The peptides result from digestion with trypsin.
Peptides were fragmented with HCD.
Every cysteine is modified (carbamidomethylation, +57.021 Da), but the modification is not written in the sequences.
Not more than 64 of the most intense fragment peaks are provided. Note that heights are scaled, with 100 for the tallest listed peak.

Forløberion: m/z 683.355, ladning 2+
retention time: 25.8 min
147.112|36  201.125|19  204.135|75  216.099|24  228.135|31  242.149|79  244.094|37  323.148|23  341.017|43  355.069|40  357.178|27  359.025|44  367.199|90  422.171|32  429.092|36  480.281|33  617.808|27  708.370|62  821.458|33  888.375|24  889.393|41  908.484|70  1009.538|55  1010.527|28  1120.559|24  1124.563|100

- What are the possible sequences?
  IQDTSLNNIYGK
Estimated probability: 99%

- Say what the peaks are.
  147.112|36[y1]  201.125|19[internal SL]  204.135|75[y2]  216.099|24[internal QD-28]  228.135|31[internal LN]  242.149|79[b2]  244.094|37[internal QD]  323.148|23[?]  341.017|43[?]  355.069|40[?]  357.178|27[b3]  359.025|44[?]  367.199|90[y3]  422.171|32[?]  429.092|36[?]  480.281|33[y4]  617.808|27[y11-18^2]  708.370|62[y6]  821.458|33[y7]  888.375|24[?]  889.393|41[?]  908.484|70[y8]  1009.538|55[y9]  1010.527|28[?]  1120.559|24[?]  1124.563|100[y10]

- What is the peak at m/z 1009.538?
  The ion y9 accounts for m/z 1009.538: the last 9 residues (TSLNNIYGK), charge 1+.

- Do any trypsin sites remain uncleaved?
  The peptide contains none.